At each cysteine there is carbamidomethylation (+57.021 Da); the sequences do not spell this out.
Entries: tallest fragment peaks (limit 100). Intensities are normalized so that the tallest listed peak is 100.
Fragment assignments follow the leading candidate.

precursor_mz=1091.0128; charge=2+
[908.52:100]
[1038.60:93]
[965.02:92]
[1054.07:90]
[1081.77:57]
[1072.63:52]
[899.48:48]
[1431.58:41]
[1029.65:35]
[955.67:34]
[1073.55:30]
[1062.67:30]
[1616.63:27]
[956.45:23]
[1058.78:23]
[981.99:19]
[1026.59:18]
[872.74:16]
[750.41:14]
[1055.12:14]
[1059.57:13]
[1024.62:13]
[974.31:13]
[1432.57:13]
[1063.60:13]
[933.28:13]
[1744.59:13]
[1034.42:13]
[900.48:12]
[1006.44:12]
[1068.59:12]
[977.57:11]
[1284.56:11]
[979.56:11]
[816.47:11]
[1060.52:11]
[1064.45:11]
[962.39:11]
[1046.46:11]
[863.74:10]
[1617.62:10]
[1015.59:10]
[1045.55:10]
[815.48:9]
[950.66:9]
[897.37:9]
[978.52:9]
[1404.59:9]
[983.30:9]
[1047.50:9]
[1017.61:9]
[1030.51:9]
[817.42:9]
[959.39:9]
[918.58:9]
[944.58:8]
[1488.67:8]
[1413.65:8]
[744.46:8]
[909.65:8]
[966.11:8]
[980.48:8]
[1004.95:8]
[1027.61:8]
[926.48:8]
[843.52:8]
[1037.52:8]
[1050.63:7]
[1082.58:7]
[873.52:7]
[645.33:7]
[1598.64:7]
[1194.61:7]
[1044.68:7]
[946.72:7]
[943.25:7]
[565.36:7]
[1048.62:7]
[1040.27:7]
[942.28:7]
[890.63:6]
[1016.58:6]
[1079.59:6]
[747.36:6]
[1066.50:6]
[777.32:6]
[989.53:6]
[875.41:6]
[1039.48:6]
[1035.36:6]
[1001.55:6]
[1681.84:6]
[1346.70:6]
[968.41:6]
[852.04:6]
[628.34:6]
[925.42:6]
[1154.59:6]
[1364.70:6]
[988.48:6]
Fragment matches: y7 at 750.41, y8 +M(ox) at 897.37, y12 at 1404.59, y17++ at 1026.59, b6 at 777.32, b8 +EQ at 1034.42, b10 +HL at 1284.56, b11 +M(ox) at 1431.58, b12 +G at 1488.67, b13 +Q at 1616.63, b14 +Q at 1744.59, b15++ +A at 908.52, b16++ +L at 965.02, b17++ +F at 1038.60, b9-NH3 at 1154.59, b11-H2O at 1413.65, b13-H2O at 1598.64, a8 at 1006.44, prec-H2O++ at 1081.77, b8 iso1 at 1035.36, b11 iso1 at 1432.57, b13 iso1 at 1617.62
Rank 1: EYLEEIEQHLM(ox)GQQALFS - 99%
Molecular formula: C96H145N23O33S
Calculated mass: 2180.0096 Da
Mass error: +0.7 ppm
Backbone bonds with an ion: 11 of 17
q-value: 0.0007

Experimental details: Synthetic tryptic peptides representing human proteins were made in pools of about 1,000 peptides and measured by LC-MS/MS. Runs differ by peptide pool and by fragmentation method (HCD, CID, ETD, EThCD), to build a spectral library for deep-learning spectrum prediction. The sample: run type: standard; material: synthetic tryptic peptide pool. Recorded with CID fragmentation (instrument: Orbitrap Fusion ETD). Expect fragment mass errors of up to 0.5 m/z. Origin: chemical peptide synthesis.